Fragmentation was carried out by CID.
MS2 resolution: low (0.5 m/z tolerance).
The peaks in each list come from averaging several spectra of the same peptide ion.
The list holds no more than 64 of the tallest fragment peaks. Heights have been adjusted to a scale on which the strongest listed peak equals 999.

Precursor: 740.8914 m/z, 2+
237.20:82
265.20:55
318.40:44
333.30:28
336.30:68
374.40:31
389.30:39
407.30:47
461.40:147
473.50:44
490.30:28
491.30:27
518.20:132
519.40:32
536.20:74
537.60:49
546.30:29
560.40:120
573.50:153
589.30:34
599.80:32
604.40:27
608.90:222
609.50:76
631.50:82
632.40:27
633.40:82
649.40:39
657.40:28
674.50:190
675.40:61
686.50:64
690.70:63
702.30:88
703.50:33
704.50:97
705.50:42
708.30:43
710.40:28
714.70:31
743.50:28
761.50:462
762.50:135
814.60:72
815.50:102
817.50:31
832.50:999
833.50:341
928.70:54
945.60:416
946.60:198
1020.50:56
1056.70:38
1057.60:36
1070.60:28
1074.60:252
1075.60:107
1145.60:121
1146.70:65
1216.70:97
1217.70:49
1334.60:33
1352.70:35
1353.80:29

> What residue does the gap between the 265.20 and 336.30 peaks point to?
For a gap of 71.10, the match is alanine (A), with residue mass 71.04.

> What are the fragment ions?
mz,ion
374.40,y3+ +ARK
461.40,y4+ +S
560.40,y5+ +V
674.50,y6+ +N
761.50,y7+ +S
832.50,y8+ +A
945.60,y9+ +I
473.50,y9++
1074.60,y10+ +E
1145.60,y11+ +A
573.50,y11++
1216.70,y12+ +A
608.90,y12++
265.20,b2+ +TY
336.30,b3+ +A
407.30,b4+ +A
536.20,b5+ +E
649.40,b6+ +I
1020.50,b10+
1334.60,b13+ +SAR
657.40,y6-NH3+
743.50,y7-H2O+
815.50,y8-NH3+
1056.70,y10-H2O+
389.30,b4-H2O+
518.20,b5-H2O+
702.30,b7-H2O+
237.20,a2+
675.40,y6+ isotope
762.50,y7+ isotope
833.50,y8+ isotope
946.60,y9+ isotope
1075.60,y10+ isotope
1146.70,y11+ isotope
1217.70,y12+ isotope

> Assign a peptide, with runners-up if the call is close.
TYAAEIASNVSARK
Confidence: 99%

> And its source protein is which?
Large ribosomal subunit protein eL32B (rpl3201, O42935), residues 88 to 101.